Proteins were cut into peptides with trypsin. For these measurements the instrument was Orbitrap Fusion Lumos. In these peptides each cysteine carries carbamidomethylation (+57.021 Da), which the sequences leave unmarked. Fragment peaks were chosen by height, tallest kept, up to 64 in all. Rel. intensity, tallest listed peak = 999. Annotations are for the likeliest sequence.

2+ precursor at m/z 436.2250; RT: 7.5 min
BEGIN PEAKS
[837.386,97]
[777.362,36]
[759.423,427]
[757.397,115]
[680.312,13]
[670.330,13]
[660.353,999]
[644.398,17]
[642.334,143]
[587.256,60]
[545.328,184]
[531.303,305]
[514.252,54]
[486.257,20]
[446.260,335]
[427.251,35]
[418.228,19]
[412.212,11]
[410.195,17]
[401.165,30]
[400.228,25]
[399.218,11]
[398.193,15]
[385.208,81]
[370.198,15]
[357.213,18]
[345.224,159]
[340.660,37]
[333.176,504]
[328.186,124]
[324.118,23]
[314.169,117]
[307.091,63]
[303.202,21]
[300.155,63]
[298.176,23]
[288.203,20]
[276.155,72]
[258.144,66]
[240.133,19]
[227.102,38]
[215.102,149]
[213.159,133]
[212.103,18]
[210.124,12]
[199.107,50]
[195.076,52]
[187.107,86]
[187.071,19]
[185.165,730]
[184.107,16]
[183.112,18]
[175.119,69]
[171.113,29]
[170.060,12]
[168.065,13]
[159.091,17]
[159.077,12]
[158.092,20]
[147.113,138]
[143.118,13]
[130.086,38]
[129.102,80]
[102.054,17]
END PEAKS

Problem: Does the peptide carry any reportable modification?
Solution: None to report.

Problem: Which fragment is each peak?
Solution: 175.119 -> y1, 288.203 -> y2, 345.224 -> y3, 531.303 -> y4, 757.397 -> y6, 212.103 -> b2, 158.092 -> y1-NH3, 642.334 -> y5-H2O, 370.198 -> y6-H2O(2+), 195.076 -> b2-NH3, 324.118 -> b3-NH3, 184.107 -> a2, 102.054 -> immonium E, 159.091 -> immonium W

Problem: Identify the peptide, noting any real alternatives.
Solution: NPEWGLR (confidence 99%)

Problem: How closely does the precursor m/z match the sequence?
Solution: The calculated m/z comes out at 436.2247, for an error of +0.7 ppm.

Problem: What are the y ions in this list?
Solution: y1, y2, y3, y4 and y6.